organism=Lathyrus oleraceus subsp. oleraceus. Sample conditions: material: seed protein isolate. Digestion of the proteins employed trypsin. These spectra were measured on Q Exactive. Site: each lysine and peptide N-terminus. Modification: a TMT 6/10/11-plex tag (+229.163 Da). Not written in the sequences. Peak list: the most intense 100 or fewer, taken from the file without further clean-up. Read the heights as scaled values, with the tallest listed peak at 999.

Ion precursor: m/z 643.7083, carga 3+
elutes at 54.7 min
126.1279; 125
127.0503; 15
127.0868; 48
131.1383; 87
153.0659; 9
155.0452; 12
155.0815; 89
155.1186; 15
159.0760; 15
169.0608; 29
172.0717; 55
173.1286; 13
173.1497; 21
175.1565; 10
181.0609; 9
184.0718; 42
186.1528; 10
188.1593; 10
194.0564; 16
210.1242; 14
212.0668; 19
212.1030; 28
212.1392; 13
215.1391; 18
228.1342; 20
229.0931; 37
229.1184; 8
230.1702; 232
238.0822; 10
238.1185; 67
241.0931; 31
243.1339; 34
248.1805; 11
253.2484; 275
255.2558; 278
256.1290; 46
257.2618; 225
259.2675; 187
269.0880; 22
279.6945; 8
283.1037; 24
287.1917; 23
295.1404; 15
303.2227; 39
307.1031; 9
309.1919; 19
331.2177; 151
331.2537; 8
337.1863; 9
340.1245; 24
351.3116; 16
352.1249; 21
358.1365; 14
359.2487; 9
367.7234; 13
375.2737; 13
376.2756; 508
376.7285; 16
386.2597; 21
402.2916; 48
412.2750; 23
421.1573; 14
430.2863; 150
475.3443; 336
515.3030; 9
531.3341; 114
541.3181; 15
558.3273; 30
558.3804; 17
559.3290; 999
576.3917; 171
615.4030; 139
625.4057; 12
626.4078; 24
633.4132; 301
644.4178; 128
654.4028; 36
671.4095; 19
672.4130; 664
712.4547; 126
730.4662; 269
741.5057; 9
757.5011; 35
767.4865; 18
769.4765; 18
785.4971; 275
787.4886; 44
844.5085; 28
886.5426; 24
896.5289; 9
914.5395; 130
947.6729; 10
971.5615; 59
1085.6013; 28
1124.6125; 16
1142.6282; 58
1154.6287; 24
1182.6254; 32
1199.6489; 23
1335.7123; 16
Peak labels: y1 = 376.2756; y2 = 475.3443; y3 = 576.3917; y4 = 633.4132; y5 = 730.4662; y6 = 787.4886; y7 = 844.5085; b1 = 331.2177; b2 = 430.2863; b3 = 559.3290; b4 = 672.4130; b5 = 785.4971; b6 = 914.5395; b7 = 971.5615; b8 = 1085.6013; b9 = 1142.6282; b10 = 1199.6489; y1-17 = 359.2487; y3-18 = 558.3804; y3-18^2 = 279.6945; y4-18 = 615.4030; y5-18 = 712.4547; y6-18 = 769.4765; b2-18 = 412.2750; b3-18 = 541.3181; b4-18 = 654.4028; b5-18 = 767.4865; b6-18 = 896.5289; b9-18 = 1124.6125; b10-17 = 1182.6254; b12-18 = 1335.7123; a1 = 303.2227; a2 = 402.2916; a3 = 531.3341; a4 = 644.4178; a5 = 757.5011; a6 = 886.5426; int(GP-28) = 127.0868; int(GP) = 155.0815; int(GT) = 159.0760; int(GN) = 172.0717; int(GGP) = 212.1030; int(EI-28) = 215.1391; int(GNG) = 229.0931; int(VE) = 229.1184; int(PGT-18) = 238.1185; int(EI) = 243.1339; int(PGT) = 256.1290; int(EGNG) = 358.1365; cleaved tag = 230.1702; tag reporter = 126.1279; tag reporter = 131.1383
Possible peptides:
#1 TVEILEGNGGPGTVK (0.99)
Modified residues: only the fixed ones | Elemental formula: C79[13C]8H147N19[15N]2O27 | Precursor error: +2.4 ppm | Intensity explained: 78% | Cleavages seen: 14 of 14 | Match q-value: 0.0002 | Species: Pisum sativum | Residues whose order the peaks leave open: none